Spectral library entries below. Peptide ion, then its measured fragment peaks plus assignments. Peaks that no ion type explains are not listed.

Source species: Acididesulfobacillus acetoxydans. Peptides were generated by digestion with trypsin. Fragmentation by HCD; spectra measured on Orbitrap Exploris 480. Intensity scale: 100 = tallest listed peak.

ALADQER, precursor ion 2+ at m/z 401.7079
101.071	2 imm. Q,
102.056	2 imm. E,
112.088	2 imm. R-17,
129.115	2 imm. R,
157.134	68 a2,
158.093	3 y1-17,
175.120	20 y1,
185.130	23 b2,
256.168	2 b3,
304.163	2 y2,
315.132	2 int ADQ,
371.189	2 b4,
415.198	2 y3-17,
432.223	20 y3,
547.250	22 y4,
600.280	2 y5-18,
601.265	2 y5-17,
618.287	100 y5,
731.370	5 y6
Estimated confidence: 0.99

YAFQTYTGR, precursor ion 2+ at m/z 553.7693
101.071	23 imm. Q,
120.081	97 imm. F,
136.076	100 imm. Y,
175.120	20 y1,
207.114	40 a2,
235.109	30 b2,
333.192	7 y3,
354.181	8 a3,
496.254	21 y4,
597.303	64 y5,
707.352	8 y6-18,
708.336	19 y6-17,
725.363	39 y6,
872.430	57 y7,
943.464	22 y8
Estimated confidence: 0.99